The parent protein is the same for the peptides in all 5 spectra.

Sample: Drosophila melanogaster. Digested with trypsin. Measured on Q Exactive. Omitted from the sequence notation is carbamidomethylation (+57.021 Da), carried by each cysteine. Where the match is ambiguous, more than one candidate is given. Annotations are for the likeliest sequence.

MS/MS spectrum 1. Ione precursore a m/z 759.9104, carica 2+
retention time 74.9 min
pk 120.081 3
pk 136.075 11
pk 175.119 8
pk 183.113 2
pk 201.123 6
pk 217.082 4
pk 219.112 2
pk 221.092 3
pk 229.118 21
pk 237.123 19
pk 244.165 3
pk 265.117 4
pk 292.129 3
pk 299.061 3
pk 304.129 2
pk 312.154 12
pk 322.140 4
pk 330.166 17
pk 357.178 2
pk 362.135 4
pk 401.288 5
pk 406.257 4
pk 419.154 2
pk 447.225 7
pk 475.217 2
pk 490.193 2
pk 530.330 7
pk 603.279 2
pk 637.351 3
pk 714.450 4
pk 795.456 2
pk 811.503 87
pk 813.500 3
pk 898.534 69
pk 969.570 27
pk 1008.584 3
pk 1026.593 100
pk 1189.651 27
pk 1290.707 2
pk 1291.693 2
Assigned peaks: y1 +R 175.119, y3 +LL 401.288, y4 +E 530.330, y6 +AI 714.450, y7 +P 811.503, y7^2 406.257, y8 +S 898.534, y9 +A 969.570, y10 +G 1026.593, y11 +Y 1189.651, y12 +T 1290.707, b2 +LD 229.118, b3 +T 330.166, y10-18 1008.584, b3-18 312.154, b4-18 475.217, b6-18 603.279, a2 201.123, DT internal 217.082, YG internal 221.092, TY-28 internal 237.123, TY internal 265.117, YGA internal 292.129, TYG-18 internal 304.129, TYG internal 322.140, immonium Y 136.075
Peptide candidates: {"LDTYGASPAIELLR": "99%"}

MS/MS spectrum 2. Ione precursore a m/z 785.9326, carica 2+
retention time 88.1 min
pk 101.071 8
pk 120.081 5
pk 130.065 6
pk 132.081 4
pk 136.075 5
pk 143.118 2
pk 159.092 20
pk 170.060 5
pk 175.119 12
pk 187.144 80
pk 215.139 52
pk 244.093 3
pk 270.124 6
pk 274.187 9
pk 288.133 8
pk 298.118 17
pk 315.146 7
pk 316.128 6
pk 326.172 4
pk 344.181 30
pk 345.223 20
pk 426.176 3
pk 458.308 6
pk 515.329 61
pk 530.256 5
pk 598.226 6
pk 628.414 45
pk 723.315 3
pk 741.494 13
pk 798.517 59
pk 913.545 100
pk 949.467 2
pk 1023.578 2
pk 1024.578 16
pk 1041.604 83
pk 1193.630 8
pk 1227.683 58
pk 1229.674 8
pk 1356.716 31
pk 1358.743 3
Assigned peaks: y1 +R 175.119, y2 +V 274.187, y3 +A 345.223, y4 +L 458.308, y5 +G 515.329, y6 +L 628.414, y7 +L 741.494, y8 +G 798.517, y9 +D 913.545, y10 +Q 1041.604, y11 +W 1227.683, y12 +E 1356.716, b2 +TL 215.139, b3 +E 344.181, b4 +W 530.256, y10-17 1024.578, b3-18 326.172, a2 187.144, QD internal 244.093, EW-28 internal 288.133, EW-18 internal 298.118, WQ internal 315.146, EW internal 316.128, immonium Q 101.071, immonium W 159.092
Peptide candidates: {"TLEWQDGLLGLAVR": "99%"}

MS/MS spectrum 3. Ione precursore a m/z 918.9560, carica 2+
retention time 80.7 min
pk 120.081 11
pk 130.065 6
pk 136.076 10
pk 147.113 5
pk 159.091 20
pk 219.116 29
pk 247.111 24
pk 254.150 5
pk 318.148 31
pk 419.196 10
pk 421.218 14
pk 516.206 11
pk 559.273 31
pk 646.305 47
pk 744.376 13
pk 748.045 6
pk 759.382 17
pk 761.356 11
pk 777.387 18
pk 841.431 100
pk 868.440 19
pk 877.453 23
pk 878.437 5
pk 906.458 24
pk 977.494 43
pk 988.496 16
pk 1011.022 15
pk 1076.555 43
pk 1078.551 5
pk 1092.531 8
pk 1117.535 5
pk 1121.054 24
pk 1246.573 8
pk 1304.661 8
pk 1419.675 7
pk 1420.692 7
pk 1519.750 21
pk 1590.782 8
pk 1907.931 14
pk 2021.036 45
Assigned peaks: y1 +K 147.113, y5 559.273, y6 +S 646.305, y7 +L 759.382, y8 +F 906.458, y9 +A 977.494, y10 +V 1076.555, y12 +DI 1304.661, y14 +TN 1519.750, b2 +M(+15.99)V 247.111, b3 +A 318.148, b4 +T 419.196, b7 +NDI 761.356, b3-64 254.150, b5-17 516.206, a2 219.116, immonium F 120.081
Peptide candidates: {"M(+15.99)VATNDIVAFLSPEGEK": "99%"}
Probable second peptide in the scan: DREDKPPPAHIGPELTPGIYGWEEFPPEELEK (4+, m/z 918.95): y6 744.376, y7 841.431, y8 988.496, y9 1117.535, b19 2021.036

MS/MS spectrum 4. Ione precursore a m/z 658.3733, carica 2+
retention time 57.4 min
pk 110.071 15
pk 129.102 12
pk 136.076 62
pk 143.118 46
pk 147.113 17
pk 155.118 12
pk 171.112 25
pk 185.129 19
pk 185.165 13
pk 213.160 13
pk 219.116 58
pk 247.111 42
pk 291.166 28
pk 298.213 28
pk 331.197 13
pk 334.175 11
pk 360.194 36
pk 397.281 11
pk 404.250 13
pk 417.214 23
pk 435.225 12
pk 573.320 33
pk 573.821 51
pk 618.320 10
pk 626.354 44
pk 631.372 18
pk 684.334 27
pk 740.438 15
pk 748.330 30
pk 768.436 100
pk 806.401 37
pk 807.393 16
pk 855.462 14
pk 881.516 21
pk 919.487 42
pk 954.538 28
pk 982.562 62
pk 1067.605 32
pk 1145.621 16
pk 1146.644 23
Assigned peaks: y1 +K 147.113, y3 +GS 291.166, y4 +L 404.250, y6 +QV 631.372, y7 +H 768.436, y8 +I 881.516, y9 +T 982.562, y10 +Y 1145.621, y10^2 573.320, b2 +AV 171.112, b3 +Y 334.175, b4 +T 435.225, y1-18 129.102, b4-18 417.214, a2 143.118, VL-28 internal 185.165, VL internal 213.160, immonium H 110.071, immonium Y 136.076
Peptide candidates: {"AVYTIHQVLGSK": "99%"}

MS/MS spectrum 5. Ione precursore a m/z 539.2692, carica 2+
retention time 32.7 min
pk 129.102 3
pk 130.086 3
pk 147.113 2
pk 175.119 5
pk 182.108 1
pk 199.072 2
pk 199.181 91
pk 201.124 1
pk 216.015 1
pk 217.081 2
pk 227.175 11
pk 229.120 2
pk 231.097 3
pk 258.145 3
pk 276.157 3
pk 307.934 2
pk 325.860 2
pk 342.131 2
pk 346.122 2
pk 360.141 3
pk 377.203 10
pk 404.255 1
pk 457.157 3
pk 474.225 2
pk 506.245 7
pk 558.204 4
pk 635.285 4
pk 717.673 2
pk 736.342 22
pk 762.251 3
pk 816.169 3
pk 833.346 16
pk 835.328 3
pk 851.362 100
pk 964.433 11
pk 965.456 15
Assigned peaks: y1 +K 147.113, y2 +E 276.157, y3 +T 377.203, y4 +E 506.245, y5 +E 635.285, y6 +T 736.342, y7 +D 851.362, y8 +I 964.433, b2 +LI 227.175, y1-18 129.102, y1-17 130.086, y2-18 258.145, y7-18 833.346, a2 199.181, DT-18 internal 199.072, ID-28 internal 201.124, DT internal 217.081, ID internal 229.120, TE internal 231.097, TEE-18 internal 342.131, DTE internal 346.122, TEE internal 360.141
Peptide candidates: {"LIDTEETEK": "99%"}

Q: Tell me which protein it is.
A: Dynein heavy chain at 16F (Dhc16F, Q9VWZ3).